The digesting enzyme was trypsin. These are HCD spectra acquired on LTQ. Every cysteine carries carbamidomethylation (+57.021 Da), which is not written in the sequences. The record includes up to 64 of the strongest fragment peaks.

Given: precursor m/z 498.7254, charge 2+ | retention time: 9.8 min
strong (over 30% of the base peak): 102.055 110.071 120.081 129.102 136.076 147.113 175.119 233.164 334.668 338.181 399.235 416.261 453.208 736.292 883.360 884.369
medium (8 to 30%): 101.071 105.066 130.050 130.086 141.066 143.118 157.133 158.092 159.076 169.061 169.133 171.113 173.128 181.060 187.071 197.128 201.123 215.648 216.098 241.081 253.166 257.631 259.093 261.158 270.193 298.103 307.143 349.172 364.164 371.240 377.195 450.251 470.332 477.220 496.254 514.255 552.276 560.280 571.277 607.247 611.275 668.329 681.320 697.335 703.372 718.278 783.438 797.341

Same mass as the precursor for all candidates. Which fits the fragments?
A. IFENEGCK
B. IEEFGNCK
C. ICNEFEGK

Pick A, IFENEGCK. Matches (b and y ions) = 7 for A, 3 for B and 2 for C.

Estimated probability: 99%
Annotation:
  233.164 a2
  120.081 imm F
  736.292 y6
  102.055 imm E
  129.102 y1-18
  884.369 y7 M+1
  883.360 y7
  147.113 y1
  364.164 y3
  607.247 y5
  261.158 b2
  130.086 y1-17
  718.278 y6-18
  307.143 y2